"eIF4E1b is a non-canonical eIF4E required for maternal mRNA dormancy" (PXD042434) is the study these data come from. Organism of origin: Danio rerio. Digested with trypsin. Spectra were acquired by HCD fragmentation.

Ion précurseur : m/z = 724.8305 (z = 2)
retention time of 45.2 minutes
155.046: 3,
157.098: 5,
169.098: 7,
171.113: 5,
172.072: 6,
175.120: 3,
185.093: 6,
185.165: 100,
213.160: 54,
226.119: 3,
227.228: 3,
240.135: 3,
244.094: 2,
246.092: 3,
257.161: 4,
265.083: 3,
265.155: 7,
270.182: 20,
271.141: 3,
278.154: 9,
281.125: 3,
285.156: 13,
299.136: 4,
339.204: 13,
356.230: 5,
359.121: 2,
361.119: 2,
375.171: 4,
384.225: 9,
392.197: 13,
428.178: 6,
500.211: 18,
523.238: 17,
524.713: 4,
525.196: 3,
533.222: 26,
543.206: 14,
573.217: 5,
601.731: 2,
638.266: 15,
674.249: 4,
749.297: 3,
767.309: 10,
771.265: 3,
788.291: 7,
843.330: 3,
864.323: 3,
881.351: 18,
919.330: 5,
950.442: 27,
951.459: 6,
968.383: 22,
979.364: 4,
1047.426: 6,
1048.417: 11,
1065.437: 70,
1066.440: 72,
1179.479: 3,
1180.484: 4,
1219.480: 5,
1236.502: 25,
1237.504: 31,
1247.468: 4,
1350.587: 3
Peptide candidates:
  VLGNPSNEDMNMK [0.99]
Matched intensity: 82%
Protein match: Myosin light polypeptide 6 isoform X1 (myl6, F1QWU4)
Position in protein: 51-63
Neutral mass: 1447.646 Da
Interpreted peaks:
y2 278.154
y3 392.197
y4 523.238
y5 638.266
y6 767.309
y7 881.351
y8 968.383
y9 1065.437
y9^2+ 533.222
y10 1179.479
y11 1236.502
b2 213.160
b3 270.182
b4 384.225
y3-NH3 375.171
y6-H2O 749.297
y7-NH3 864.323
y9-H2O 1047.426
y9-NH3 1048.417
y9-NH3^2+ 524.713
y11-NH3 1219.480
a2 185.165
a4 356.230
int PS-CO 157.098
int LG 171.113
int GN 172.072
int PS 185.093
int NE 244.094
int MN 246.092
int NPS-H2O 281.125
int LGN 285.156
int NPS 299.136
int NED 359.121
int DMN 361.119
int PSNE 428.178
int PSNED 543.206
int PSNEDM 674.249
y9 iso1 1066.440
y10 iso1 1180.484
y11 iso1 1237.504